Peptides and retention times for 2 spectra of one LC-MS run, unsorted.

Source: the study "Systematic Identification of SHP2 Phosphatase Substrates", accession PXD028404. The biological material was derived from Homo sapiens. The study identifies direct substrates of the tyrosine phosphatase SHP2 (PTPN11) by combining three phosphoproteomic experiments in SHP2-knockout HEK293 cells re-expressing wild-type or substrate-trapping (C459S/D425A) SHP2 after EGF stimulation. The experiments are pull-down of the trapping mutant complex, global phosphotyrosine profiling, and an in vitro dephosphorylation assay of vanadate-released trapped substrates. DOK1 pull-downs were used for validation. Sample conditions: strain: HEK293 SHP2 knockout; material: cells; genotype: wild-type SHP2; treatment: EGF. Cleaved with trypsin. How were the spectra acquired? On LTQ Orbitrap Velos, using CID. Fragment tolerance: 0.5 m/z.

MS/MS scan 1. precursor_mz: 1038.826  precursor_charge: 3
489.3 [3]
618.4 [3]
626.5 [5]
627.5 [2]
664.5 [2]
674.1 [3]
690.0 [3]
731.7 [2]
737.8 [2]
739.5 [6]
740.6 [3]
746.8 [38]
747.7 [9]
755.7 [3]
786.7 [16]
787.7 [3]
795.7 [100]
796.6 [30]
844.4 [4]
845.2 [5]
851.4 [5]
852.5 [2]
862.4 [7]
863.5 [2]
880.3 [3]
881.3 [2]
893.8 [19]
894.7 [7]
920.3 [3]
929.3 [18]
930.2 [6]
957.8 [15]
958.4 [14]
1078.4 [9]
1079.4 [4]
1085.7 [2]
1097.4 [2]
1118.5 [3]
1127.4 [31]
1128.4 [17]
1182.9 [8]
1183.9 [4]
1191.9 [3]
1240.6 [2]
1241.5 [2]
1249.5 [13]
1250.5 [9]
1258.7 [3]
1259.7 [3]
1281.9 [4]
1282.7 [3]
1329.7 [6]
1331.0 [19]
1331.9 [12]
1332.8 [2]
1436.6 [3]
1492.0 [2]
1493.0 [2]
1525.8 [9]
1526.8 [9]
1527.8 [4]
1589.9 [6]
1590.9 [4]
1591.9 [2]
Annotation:
626.5 → y5
739.5 → y6
746.8 → y12^2+
1589.9 → y13
795.7 → y13^2+
845.2 → y14^2+
893.8 → y15^2+
929.3 → y16^2+
1078.4 → y19^2+
1127.4 → y20^2+
1191.9 → y21^2+
1249.5 → y22^2+
1331.0 → y23^2+
957.8 → y25^3+
618.4 → b5
862.4 → b7
1258.7 → b11
1329.7 → b12
1525.8 → b14
1182.9 → y21-H2O^2+
844.4 → b7-H2O
627.5 → y5 M+1
740.6 → y6 M+1
863.5 → b7 M+1
1259.7 → b11 M+1
1526.8 → b14 M+1
1590.9 → y13 M+1
Sequence: EDPIYDEPEGLAPVPPQGLY(+79.97)DLPREPK
Certainty: 0.99
RT (min): 56.6

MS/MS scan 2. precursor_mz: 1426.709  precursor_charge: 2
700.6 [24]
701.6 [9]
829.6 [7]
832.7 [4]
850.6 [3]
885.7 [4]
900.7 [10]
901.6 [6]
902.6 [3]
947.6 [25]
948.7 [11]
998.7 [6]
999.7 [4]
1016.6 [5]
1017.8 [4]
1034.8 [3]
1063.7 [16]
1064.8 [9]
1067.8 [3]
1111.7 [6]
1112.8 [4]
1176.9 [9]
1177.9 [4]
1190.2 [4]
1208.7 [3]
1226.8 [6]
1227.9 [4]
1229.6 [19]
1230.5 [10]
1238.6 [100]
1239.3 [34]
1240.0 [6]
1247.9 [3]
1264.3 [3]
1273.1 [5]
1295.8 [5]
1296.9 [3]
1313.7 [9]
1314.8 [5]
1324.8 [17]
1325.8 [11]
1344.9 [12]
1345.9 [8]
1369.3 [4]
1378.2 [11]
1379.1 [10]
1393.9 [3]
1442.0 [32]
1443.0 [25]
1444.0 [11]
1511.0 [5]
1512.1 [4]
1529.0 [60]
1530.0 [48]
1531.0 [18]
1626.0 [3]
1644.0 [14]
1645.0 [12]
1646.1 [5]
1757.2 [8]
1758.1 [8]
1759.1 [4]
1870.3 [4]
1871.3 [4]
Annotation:
700.6 → y6
829.6 → y7
900.7 → y8
1063.7 → y9
1176.9 → y10
1247.9 → y11
1344.9 → y12
1442.0 → y13
1529.0 → y14
1644.0 → y15
1757.2 → y16
1870.3 → y17
1238.6 → y23^2+
1324.8 → b12
1511.0 → y14-H2O
1626.0 → y15-H2O
1273.1 → y24-H3PO4^2+
885.7 → b9-H3PO4
998.7 → b10-H3PO4
1111.7 → b11-H3PO4
1226.8 → b12-H3PO4
1313.7 → b13-H3PO4
1393.9 → b13-H2O
1378.2 → p-H3PO4^2+
701.6 → y6 M+1
901.6 → y8 M+1
999.7 → b10-H3PO4 M+1
1064.8 → y9 M+1
1177.9 → y10 M+1
1227.9 → b12-H3PO4 M+1
1314.8 → b13-H3PO4 M+1
1325.8 → b12 M+1
1345.9 → y12 M+1
1443.0 → y13 M+1
1512.1 → y14-H2O M+1
1530.0 → y14 M+1
1645.0 → y15 M+1
1758.1 → y16 M+1
1871.3 → y17 M+1
Sequence: LPS(+79.97)PPGPQELLDSPPALYAEPLDSLR
Certainty: 0.98
RT (min): 58.5